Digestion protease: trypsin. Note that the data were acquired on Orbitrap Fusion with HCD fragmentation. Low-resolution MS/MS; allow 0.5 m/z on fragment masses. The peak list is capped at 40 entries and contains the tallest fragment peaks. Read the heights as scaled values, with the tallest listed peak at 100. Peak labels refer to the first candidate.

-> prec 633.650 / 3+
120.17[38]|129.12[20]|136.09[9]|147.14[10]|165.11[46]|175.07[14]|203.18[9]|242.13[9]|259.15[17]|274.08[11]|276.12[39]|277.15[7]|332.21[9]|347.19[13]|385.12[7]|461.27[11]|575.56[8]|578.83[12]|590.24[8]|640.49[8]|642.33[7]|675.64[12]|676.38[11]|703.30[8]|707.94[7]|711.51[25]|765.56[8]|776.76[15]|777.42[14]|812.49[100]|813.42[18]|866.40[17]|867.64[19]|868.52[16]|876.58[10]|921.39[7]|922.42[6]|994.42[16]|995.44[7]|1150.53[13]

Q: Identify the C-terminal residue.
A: Lysine, symbol K.

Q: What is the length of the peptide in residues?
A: It has 17 residues.

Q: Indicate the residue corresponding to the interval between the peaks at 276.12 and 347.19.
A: Observed difference: 71.07. Matching residue: alanine (A). Residue mass: 71.04.

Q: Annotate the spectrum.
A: y1 = 147.14, y3 = 332.21, y4 = 461.27, y5 = 590.24, y6 = 703.30, y7 = 866.40, y8 = 994.42, y10 = 1150.53, y11^2 = 640.49, y13^2 = 711.51, y14^2 = 776.76, y15^2 = 812.49, y16^2 = 876.58, b2 = 276.12, b3 = 347.19, y1-18 = 129.12, b2-17 = 259.15, Imm-F = 120.17, Imm-Y = 136.09, y8 M+1 = 995.44

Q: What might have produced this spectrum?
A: FQAMAAEGVKYLEENAK [99%]